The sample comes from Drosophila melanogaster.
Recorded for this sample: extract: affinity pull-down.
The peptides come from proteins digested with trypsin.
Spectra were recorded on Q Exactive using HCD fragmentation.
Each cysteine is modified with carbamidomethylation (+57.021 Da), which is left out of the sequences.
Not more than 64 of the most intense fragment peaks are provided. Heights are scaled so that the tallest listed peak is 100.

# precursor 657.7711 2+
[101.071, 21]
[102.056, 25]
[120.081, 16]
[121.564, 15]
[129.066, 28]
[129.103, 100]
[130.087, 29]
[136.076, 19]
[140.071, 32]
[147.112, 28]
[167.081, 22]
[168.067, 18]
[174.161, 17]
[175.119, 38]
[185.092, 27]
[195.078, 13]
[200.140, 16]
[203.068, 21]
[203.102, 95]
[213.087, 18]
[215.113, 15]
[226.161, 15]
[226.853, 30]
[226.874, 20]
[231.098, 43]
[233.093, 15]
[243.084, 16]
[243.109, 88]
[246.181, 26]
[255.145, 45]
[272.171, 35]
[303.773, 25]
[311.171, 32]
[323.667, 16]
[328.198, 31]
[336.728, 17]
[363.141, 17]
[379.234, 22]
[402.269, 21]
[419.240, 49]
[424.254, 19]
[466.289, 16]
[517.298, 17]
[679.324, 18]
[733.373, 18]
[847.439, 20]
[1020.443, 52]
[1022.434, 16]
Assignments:
Imm-E: 102.056
Imm-F: 120.081
y1: 175.119
a2: 203.102
b2-H2O: 213.087
b2: 231.098
y2-NH3: 255.145
y2: 272.171
y3: 419.240
y5: 679.324
y8-CH4SO: 1020.443
First choice: TEM(ox)EEMEFPR - fairly confident
PTMs: oxidation on M3
Mass error: +0.7 ppm
Share of listed intensity explained: 32%
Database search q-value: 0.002
Protein: Glycogen [starch] synthase (Glys, Q9VFC8)
Location: 97-106
Organism: Drosophila melanogaster
Measured neutral mass: 1313.528 Da